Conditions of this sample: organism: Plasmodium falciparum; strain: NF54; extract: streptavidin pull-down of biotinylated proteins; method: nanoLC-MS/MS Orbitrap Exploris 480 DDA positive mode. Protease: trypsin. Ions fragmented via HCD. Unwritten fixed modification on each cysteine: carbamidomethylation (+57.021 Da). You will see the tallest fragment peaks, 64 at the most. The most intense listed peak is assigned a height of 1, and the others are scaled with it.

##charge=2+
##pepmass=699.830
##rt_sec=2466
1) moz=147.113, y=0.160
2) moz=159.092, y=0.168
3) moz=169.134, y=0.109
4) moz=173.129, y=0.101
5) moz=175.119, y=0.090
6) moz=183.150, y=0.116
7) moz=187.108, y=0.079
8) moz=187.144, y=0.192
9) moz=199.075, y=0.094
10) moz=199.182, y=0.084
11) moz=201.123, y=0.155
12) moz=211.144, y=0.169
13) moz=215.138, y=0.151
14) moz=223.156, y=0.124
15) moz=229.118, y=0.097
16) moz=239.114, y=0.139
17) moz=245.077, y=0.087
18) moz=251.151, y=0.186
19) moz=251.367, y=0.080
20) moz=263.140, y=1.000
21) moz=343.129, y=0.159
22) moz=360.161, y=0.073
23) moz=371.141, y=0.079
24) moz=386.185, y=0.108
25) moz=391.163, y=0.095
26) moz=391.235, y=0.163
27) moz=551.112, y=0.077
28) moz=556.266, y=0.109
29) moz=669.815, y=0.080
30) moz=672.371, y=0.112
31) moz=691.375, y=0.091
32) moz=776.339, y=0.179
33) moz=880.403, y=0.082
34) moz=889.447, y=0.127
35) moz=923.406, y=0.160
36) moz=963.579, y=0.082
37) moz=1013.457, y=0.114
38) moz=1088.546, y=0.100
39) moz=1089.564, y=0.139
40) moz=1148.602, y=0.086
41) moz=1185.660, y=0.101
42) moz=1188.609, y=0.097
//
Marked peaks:
239.11	b2
263.14	y2
386.19	b3
391.16	int(FEN)
776.34	b6
923.41	b7
Leading candidate: THFENFFVNPF, 0.99
Intensity explained: 29%; Bond coverage: 5 of 10; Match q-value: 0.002; Observed mass: 1397.645 Da; Peptide ends: one end was not made by the enzyme; Residues whose order the peaks leave open: T1-H2, E4-F6, V8-N9, P10-F11